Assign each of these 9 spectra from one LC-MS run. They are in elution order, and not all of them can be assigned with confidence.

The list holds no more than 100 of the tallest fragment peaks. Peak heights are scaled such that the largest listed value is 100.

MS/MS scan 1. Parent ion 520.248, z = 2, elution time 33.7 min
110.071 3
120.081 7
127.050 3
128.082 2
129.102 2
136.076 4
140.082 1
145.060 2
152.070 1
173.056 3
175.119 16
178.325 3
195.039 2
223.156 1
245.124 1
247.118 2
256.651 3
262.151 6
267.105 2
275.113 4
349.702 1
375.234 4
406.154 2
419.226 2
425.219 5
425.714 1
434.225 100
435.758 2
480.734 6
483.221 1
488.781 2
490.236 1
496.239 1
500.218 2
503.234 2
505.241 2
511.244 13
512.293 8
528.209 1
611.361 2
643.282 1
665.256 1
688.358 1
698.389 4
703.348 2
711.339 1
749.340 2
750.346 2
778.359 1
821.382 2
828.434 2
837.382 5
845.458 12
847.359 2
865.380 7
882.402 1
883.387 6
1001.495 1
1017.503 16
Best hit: DGPSGNHLSR
P(correct): 75%
Peak identities: {"immonium H": 110.071, "a(2)": 145.060, "b(2)": 173.056, "y(1)": 175.119, "y(2)-NH3": 245.124, "y(2)": 262.151, "y(3)": 375.234, "y(8)-H2O++": 425.219, "y(8)-NH3++": 425.714, "y(8)++": 434.225, "prec-H2O++": 511.244, "y(4)": 512.293, "b(6)": 528.209, "a(9)": 837.382, "b(9)": 865.380}

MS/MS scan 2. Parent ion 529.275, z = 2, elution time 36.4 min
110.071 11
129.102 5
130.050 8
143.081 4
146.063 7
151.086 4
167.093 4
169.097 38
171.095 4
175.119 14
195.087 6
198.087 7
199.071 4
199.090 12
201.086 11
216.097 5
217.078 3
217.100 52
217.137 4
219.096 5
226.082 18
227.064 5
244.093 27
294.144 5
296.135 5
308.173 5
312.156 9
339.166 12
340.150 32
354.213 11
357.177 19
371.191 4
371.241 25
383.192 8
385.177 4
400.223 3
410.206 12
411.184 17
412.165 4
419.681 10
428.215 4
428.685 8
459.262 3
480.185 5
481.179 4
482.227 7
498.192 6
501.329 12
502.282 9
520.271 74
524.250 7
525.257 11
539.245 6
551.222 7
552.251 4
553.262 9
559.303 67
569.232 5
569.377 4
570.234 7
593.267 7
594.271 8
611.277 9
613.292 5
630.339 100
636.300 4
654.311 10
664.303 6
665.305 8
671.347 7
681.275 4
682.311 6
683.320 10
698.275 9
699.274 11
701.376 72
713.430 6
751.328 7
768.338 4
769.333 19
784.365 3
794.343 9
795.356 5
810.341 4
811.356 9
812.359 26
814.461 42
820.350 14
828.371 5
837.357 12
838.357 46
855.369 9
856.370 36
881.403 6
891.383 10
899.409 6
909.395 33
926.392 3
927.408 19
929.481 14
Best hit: QDLAAGMPVR
P(correct): 99%
Peak identities: {"int. AA": 143.081, "y(1)": 175.119, "a(2)": 216.097, "b(2)-H2O": 226.082, "b(2)-NH3": 227.064, "b(2)": 244.093, "b(3)-H2O": 339.166, "b(3)-NH3": 340.150, "y(3)-NH3": 354.213, "b(3)": 357.177, "int. DLAA": 371.191, "y(3)": 371.241, "b(4)-H2O": 410.206, "b(4)-NH3": 411.184, "b(4)": 428.215, "b(5)-NH3": 482.227, "y(4)": 502.282, "prec-H2O++": 520.271, "b(6)-NH3": 539.245, "y(5)": 559.303, "y(6)": 630.339, "y(7)": 701.376, "b(8)": 784.365, "y(8)": 814.461, "y(9)": 929.481}

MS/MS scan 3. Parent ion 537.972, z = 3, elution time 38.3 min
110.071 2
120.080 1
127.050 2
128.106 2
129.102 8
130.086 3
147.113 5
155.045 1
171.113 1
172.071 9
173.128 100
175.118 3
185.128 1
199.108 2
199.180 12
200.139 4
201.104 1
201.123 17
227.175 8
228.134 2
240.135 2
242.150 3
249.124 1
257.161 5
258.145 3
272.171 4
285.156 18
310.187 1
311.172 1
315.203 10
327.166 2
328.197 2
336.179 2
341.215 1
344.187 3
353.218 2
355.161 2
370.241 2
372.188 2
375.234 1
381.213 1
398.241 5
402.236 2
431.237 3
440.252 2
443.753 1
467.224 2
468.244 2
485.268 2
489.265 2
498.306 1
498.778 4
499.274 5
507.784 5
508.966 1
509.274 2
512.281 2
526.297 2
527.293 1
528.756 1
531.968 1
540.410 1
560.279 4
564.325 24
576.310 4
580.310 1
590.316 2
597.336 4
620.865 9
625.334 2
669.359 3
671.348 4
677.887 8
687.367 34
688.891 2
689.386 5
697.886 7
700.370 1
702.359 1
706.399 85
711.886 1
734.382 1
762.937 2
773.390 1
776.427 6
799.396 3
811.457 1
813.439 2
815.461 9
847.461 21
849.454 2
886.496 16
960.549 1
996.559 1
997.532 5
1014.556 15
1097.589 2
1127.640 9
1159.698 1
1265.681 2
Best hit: SLGNILQAKPTSSPAK
P(correct): 99%
Peak identities: {"y(1)-H2O": 129.102, "y(1)-NH3": 130.086, "y(1)": 147.113, "int. LG": 171.113, "int. GN": 172.071, "a(2)": 173.128, "int. PT": 199.108, "int. IL-CO": 199.180, "y(2)-H2O": 200.139, "b(2)": 201.123, "int. IL": 227.175, "int. NI": 228.134, "b(3)-H2O": 240.135, "int. LQ": 242.150, "b(3)": 258.145, "int. LGN": 285.156, "y(3)": 315.203, "int. QAK": 328.197, "int. NIL": 341.215, "y(7)++": 344.187, "b(4)-NH3": 355.161, "b(4)": 372.188, "int. LGNI": 398.241, "y(4)": 402.236, "y(9)++": 443.753, "b(5)-NH3": 468.244, "b(5)": 485.268, "y(5)": 489.265, "y(10)-H2O++": 498.778, "y(10)-NH3++": 499.274, "y(10)++": 507.784, "y(15)+++": 508.966, "prec-H2O+++": 531.968, "y(11)++": 564.325, "y(6)": 590.316, "b(12)-NH3++": 597.336, "y(12)++": 620.865, "y(7)-H2O": 669.359, "y(13)++": 677.887, "y(7)": 687.367, "b(14)++": 697.886, "y(14)++": 706.399, "y(15)++": 762.937, "y(8)": 815.461, "y(9)": 886.496, "y(10)-NH3": 997.532, "y(10)": 1014.556, "y(11)": 1127.640}

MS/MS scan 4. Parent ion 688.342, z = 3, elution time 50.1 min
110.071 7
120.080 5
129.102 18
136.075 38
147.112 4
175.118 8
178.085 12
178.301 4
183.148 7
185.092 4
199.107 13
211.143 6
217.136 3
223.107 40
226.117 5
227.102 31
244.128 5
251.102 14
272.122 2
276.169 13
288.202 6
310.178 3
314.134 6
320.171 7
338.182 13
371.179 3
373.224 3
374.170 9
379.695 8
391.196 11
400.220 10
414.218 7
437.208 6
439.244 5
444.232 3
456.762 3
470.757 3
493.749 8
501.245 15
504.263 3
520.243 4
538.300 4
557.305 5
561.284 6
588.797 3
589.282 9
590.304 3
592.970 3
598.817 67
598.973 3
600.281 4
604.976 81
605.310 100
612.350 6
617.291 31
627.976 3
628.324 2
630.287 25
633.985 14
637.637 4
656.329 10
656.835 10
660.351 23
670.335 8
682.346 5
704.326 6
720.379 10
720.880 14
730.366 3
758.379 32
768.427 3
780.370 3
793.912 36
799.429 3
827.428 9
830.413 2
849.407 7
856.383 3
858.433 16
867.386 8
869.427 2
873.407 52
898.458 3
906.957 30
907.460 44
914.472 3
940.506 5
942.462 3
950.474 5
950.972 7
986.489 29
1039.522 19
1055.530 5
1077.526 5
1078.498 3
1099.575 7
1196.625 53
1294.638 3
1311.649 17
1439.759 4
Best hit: YSPEFKDPLIDKEYYR
P(correct): 99%
Peak identities: {"immonium F": 120.080, "immonium Y": 136.075, "y(1)": 175.118, "int. PL-CO": 183.148, "int. SP": 185.092, "int. PE-CO": 199.107, "int. PL": 211.143, "a(2)": 223.107, "int. PE": 227.102, "int. KD": 244.128, "b(2)": 251.102, "int. FK": 276.169, "int. SPE": 314.134, "y(2)-H2O": 320.171, "y(2)": 338.182, "y(5)-NH3++": 371.179, "int. PEF": 374.170, "y(5)++": 379.695, "int. FKD": 391.196, "y(6)++": 437.208, "y(7)++": 493.749, "y(3)": 501.245, "y(9)-NH3++": 590.304, "y(9)++": 598.817, "y(14)+++": 604.976, "y(14)+++ M+1": 605.310, "int. PEFKD": 617.291, "y(4)": 630.287, "y(15)+++": 633.985, "y(10)++": 656.329, "y(10)++ M+1": 656.835, "y(11)++": 720.379, "y(11)++ M+1": 720.880, "y(5)": 758.379, "y(12)++": 793.912, "y(6)-NH3": 856.383, "y(13)++": 858.433, "b(7)": 867.386, "y(6)": 873.407, "y(14)++": 906.957, "y(14)++ M+1": 907.460, "y(15)++": 950.474, "y(15)++ M+1": 950.972, "y(7)": 986.489, "b(9)": 1077.526, "y(8)": 1099.575, "y(9)": 1196.625, "y(10)-NH3": 1294.638, "y(10)": 1311.649, "y(11)": 1439.759}

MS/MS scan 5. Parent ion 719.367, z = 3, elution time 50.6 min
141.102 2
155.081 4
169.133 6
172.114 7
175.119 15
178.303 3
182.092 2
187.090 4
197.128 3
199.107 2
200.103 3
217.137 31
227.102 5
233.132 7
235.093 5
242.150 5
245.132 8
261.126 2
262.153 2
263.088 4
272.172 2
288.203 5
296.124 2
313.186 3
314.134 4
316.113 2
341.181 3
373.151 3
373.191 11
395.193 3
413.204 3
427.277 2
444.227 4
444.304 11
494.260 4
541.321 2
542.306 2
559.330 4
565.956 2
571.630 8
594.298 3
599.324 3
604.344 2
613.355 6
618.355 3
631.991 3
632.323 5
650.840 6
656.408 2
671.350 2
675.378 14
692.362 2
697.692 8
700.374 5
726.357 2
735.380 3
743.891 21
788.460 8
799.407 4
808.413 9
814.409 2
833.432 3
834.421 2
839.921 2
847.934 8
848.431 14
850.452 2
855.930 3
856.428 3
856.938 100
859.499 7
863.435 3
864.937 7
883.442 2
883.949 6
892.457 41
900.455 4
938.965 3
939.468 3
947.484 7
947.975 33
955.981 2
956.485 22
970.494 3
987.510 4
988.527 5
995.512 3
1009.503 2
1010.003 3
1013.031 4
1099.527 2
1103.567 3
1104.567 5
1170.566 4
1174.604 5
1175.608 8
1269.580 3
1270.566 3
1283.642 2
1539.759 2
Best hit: MLQAPESVLAEHYQDLRR
P(correct): 99%
Peak identities: {"y(1)": 175.119, "int. PE-CO": 199.107, "int. QA": 200.103, "a(2)": 217.137, "int. PE": 227.102, "int. LQ": 242.150, "b(2)": 245.132, "int. PES-H2O": 296.124, "int. LQA": 313.186, "int. PES": 314.134, "b(3)": 373.191, "int. PESV": 413.204, "y(3)-NH3": 427.277, "b(4)": 444.227, "y(3)": 444.304, "y(7)++": 494.260, "y(4)-H2O": 541.321, "y(4)-NH3": 542.306, "y(4)": 559.330, "y(9)++": 594.298, "y(10)++": 650.840, "y(11)++": 700.374, "b(13)-H2O++": 726.357, "y(12)-NH3++": 735.380, "y(12)++": 743.891, "y(13)-H2O++": 799.407, "y(13)++": 808.413, "y(6)-NH3": 833.432, "y(14)-H2O++": 847.934, "y(14)-NH3++": 848.431, "y(6)": 850.452, "b(8)": 856.428, "y(14)++": 856.938, "y(15)-NH3++": 883.949, "y(15)++": 892.457, "y(16)-H2O++": 947.484, "y(16)-NH3++": 947.975, "y(16)++": 956.485, "y(7)": 987.510, "y(17)++": 1013.031, "y(8)-NH3": 1099.527, "y(9)-NH3": 1170.566, "y(10)-NH3": 1283.642}

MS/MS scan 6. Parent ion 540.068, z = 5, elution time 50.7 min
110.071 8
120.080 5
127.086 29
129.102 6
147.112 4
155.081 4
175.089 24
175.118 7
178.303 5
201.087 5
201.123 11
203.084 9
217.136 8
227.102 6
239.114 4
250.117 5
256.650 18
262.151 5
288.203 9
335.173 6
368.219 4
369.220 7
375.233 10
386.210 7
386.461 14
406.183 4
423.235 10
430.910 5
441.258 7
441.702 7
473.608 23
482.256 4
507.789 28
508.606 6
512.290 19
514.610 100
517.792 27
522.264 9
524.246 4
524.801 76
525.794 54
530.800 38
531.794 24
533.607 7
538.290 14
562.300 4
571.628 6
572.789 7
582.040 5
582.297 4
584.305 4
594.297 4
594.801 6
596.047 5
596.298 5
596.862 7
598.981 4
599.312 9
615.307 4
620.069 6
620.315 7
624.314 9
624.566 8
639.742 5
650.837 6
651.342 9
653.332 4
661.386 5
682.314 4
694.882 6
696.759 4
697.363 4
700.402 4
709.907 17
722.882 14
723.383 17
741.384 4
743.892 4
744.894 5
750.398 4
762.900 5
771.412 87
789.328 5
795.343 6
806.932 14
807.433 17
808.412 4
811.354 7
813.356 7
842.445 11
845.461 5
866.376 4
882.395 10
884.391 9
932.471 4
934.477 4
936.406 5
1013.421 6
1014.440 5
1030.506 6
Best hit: AMIGHTDSAEAAPGTIRGDFSVHISR
P(correct): 90%
Peak identities: {"immonium H": 110.071, "immonium F": 120.080, "a(2)": 175.089, "y(1)": 175.118, "b(2)": 203.084, "y(4)++": 256.650, "y(2)": 262.151, "y(3)": 375.233, "y(7)++": 423.235, "y(13)+++": 482.256, "y(4)": 512.290, "y(14)+++": 514.610, "y(15)+++": 538.290, "y(13)++": 722.882, "y(13)++ M+1": 723.383, "y(14)-NH3++": 762.900, "y(14)++": 771.412, "b(8)-H2O": 795.343, "y(15)++": 806.932, "y(15)++ M+1": 807.433, "b(8)": 813.356, "y(16)++": 842.445, "y(7)": 845.461, "b(9)-H2O": 866.376, "b(9)": 884.391, "b(10)": 1013.421}

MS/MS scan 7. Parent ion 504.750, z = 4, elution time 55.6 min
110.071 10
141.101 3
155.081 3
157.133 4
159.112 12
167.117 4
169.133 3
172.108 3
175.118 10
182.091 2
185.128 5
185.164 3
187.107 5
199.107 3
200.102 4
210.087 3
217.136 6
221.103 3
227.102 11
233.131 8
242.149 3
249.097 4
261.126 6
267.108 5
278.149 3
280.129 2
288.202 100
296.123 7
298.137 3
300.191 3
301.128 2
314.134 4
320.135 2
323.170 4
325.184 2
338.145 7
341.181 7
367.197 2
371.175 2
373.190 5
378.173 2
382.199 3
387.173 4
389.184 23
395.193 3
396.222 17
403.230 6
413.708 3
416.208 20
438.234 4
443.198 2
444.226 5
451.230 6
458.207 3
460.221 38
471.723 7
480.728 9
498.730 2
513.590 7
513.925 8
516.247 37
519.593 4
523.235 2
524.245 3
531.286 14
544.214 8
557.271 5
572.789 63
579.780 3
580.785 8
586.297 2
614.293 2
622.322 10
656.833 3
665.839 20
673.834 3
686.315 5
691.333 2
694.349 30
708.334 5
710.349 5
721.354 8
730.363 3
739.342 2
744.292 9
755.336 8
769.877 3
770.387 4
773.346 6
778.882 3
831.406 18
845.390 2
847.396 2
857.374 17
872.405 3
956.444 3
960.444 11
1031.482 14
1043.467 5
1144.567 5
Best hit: M[+15.9949]LQAPESVLAEHYQDLR
P(correct): 99%
Peak identities: {"immonium H": 110.071, "int. LA-CO": 157.133, "int. SV-CO": 159.112, "int. QA-CO": 172.108, "y(1)": 175.118, "int. LA": 185.128, "int. SV": 187.107, "int. PE-CO": 199.107, "int. QA": 200.102, "int. PE": 227.102, "a(2)": 233.131, "int. LQ": 242.149, "int. EH-H2O": 249.097, "b(2)": 261.126, "int. EH": 267.108, "int. APE-H2O": 280.129, "y(2)": 288.202, "int. PES-H2O": 296.123, "int. APE": 298.137, "int. SVL": 300.191, "int. HY": 301.128, "int. PES": 314.134, "int. AEH-H2O": 320.135, "b(3)-CH4SO": 325.184, "int. AEH": 338.145, "b(3)-H2O": 371.175, "b(3)": 389.184, "b(4)-CH4SO": 396.222, "y(3)": 403.230, "y(6)++": 416.208, "b(4)-NH3": 443.198, "y(11)+++": 444.226, "int. LAEH": 451.230, "b(4)": 460.221, "y(7)-H2O++": 471.723, "y(7)++": 480.728, "y(8)++": 516.247, "y(13)+++": 519.593, "y(4)": 531.286, "int. HYQD": 544.214, "b(5)": 557.271, "y(9)++": 572.789, "y(10)++": 622.322, "y(11)-H2O++": 656.833, "y(11)++": 665.839, "b(6)": 686.315, "y(5)": 694.349, "y(12)-H2O++": 721.354, "y(12)++": 730.363, "b(7)-H2O": 755.336, "y(13)-H2O++": 769.877, "b(7)": 773.346, "y(13)++": 778.882, "y(6)": 831.406, "y(7)": 960.444, "y(8)": 1031.482, "y(9)": 1144.567}

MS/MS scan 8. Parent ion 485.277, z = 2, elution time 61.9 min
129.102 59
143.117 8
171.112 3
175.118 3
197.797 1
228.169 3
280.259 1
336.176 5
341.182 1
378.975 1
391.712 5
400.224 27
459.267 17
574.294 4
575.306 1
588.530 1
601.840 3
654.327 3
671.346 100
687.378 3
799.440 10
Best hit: no peptide assigned

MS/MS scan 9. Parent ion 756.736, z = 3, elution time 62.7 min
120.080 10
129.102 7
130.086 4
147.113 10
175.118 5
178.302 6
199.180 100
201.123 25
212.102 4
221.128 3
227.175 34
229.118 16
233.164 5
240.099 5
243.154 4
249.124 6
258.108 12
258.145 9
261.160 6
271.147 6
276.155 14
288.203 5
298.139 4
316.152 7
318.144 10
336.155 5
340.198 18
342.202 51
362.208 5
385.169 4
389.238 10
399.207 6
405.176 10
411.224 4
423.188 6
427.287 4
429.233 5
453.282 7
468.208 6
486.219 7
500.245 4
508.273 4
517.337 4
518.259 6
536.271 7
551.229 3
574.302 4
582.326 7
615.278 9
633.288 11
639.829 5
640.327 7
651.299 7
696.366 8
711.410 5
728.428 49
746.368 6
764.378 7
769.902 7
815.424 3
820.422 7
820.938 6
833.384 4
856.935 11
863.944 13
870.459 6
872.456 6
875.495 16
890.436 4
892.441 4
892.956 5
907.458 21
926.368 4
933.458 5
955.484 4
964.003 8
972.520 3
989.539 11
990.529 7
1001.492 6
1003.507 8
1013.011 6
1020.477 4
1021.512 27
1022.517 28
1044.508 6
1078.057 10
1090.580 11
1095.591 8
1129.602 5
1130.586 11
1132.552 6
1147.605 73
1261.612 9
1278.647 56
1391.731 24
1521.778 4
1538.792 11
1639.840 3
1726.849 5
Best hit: ILDLSSTFLMGTNFPNKIEK
P(correct): 99%
Peak identities: {"immonium F": 120.080, "y(1)-H2O": 129.102, "y(1)-NH3": 130.086, "y(1)": 147.113, "a(2)": 199.180, "int. LS": 201.123, "int. PN": 212.102, "int. TF-CO": 221.128, "b(2)": 227.175, "int. LD": 229.118, "int. FL-CO": 233.164, "int. TF": 249.124, "y(2)-H2O": 258.145, "int. FL": 261.160, "y(2)": 276.155, "int. DLS-H2O": 298.139, "int. DLS": 316.152, "int. STF-H2O": 318.144, "int. STF": 336.155, "int. PNK": 340.198, "b(3)": 342.202, "int. TFL": 362.208, "y(3)": 389.238, "int. SSTF": 423.188, "int. LDLS": 429.233, "int. PNKI": 453.282, "y(4)": 517.337, "y(10)++": 574.302, "int. PNKIE": 582.326, "y(11)++": 639.829, "y(11)++ M+1": 640.327, "y(12)++": 696.366, "y(6)-NH3": 711.410, "y(6)": 728.428, "y(13)++": 769.902, "y(14)++": 820.422, "y(15)++": 863.944, "y(7)": 875.495, "y(16)++": 907.458, "y(17)-NH3++": 955.484, "y(17)++": 964.003, "y(8)-NH3": 972.520, "y(8)": 989.539, "y(18)-NH3++": 1013.011, "y(18)++": 1021.512, "y(19)++": 1078.057, "y(9)": 1090.580, "y(10)-H2O": 1129.602, "y(10)-NH3": 1130.586, "y(10)": 1147.605, "y(11)-NH3": 1261.612, "y(11)": 1278.647, "y(12)": 1391.731, "y(13)-NH3": 1521.778, "y(13)": 1538.792, "y(14)": 1639.840}

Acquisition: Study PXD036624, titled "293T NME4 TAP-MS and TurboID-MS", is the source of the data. The sample was obtained from Homo sapiens. HEK293T cells stably expressing NME4 fused to an SFB triple tag or to TurboID were used. Interacting proteins were identified by tandem affinity purification-MS or by proximity biotinylation-MS, with two runs each. Experimental condition: strain: HEK293T; material: cells; treatment: bait: NME4. Digestion protease: trypsin. Spectra were recorded on Q Exactive HF using HCD fragmentation.